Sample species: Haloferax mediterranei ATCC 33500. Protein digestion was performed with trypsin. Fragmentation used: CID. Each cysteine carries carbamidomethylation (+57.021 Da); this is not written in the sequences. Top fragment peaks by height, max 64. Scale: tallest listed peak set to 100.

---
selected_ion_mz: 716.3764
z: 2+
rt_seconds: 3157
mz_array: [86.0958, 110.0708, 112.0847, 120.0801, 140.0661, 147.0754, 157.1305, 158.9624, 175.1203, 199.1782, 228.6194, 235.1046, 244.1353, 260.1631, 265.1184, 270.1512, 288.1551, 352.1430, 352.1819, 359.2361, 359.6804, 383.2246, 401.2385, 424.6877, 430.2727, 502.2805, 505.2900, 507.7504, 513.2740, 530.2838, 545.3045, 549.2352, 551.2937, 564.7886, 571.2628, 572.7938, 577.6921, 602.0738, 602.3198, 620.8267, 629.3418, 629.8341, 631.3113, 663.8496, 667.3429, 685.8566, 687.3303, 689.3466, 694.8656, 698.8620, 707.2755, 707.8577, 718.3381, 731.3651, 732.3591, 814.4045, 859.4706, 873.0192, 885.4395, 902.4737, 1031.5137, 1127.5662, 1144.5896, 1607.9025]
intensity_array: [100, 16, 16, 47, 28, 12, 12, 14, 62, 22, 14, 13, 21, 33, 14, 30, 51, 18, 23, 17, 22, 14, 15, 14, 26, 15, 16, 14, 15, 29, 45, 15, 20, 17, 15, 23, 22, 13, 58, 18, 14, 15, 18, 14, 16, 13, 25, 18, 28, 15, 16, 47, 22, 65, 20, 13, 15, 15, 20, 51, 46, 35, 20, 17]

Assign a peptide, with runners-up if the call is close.
SSILEK[Carbamyl]EGDAAIR (confidence 0.90)

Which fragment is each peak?
y1: 175.1203
y3: 359.2361
y4: 430.2727
y5: 545.3045
y6: 602.3198
y7: 731.3651
y8: 902.4737
y9: 1031.5137
y10: 1144.5896
y10^2+: 572.7938
y11^2+: 629.3418
b3: 288.1551
b4: 401.2385
b5: 530.2838
y8-17: 885.4395
y9-17^2+: 507.7504
y10-17: 1127.5662
y11-17^2+: 620.8267
y12-18^2+: 663.8496
b4-18: 383.2246
a2: 147.0754
a3: 260.1631
precursor-17^2+: 707.8577
immonium L/I: 86.0958